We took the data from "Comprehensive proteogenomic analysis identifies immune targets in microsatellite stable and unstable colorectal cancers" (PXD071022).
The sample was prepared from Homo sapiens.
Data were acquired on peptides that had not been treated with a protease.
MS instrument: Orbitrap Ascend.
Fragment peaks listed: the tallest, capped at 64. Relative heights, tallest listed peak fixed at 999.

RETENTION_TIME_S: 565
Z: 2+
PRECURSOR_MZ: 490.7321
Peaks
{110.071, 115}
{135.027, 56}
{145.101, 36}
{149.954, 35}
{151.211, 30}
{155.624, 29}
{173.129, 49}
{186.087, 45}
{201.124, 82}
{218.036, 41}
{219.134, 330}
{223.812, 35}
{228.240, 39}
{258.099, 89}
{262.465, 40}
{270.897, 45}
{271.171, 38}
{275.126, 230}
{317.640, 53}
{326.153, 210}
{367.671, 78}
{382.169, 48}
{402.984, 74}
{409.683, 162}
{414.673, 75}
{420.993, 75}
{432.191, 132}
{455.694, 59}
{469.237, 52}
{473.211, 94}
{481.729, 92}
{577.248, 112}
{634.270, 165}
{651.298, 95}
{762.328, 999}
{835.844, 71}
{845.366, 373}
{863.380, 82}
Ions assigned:
110.071: imm. H
186.087: internal-GQ
201.124: y2-H2O
219.134: y2
275.126: b2
317.640: b7++
432.191: b9++
481.729: precursor-H2O++
577.248: b6
634.270: b7
762.328: b8
845.366: b9-H2O
863.380: b9
Match: HHGSTGGQTV
Probability: 99%
Competing matches: -
PTMs: none
Calculated monoisotopic mass: 979.4472 Da
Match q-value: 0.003
Protein: Platelet-derived growth factor receptor alpha (PDGFRA, P16234)
Protein's organism: Homo sapiens
Residues whose order the peaks leave open: G3-G6